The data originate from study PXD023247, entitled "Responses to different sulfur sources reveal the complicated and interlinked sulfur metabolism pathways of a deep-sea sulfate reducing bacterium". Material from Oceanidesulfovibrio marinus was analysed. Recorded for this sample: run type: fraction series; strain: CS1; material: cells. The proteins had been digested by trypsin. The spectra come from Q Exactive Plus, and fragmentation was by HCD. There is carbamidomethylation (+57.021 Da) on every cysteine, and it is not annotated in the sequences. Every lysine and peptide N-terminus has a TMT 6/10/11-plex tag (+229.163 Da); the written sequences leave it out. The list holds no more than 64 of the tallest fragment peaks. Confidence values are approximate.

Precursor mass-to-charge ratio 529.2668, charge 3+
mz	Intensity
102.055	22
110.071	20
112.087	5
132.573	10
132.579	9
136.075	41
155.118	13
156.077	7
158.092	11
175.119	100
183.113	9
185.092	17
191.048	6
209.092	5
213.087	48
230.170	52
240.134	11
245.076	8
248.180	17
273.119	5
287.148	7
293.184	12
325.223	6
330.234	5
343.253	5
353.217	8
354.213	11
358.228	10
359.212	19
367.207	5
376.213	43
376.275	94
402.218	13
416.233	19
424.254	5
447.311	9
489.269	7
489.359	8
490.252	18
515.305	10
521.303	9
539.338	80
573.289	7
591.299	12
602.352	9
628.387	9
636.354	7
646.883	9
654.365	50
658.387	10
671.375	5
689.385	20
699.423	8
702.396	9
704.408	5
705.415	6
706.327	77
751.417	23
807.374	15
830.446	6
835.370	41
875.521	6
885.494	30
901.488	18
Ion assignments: y1 = 376.275, y2 = 539.338, y3 = 654.365, y4 = 751.417, y4(2+) = 376.213, b1 = 359.212, b2 = 490.252, b3 = 591.299, b4 = 706.327, b5 = 835.370, y3-H2O = 636.354, y4-H2O(2+) = 367.207, b3-H2O = 573.289, a5 = 807.374, int. PD-CO = 185.092, int. PD = 213.087, int. DE = 245.076, E immonium = 102.055, Y immonium = 136.075, intact tag = 230.170
Best candidate: EMTDEPDYK (firm)
Mods: only the fixed ones; Calculated mass: 1584.7747 Da; Matched intensity: 56%; Bonds covered: 8 of 8; Precursor neutral mass: 1584.779 Da; Residues whose order the peaks leave open: none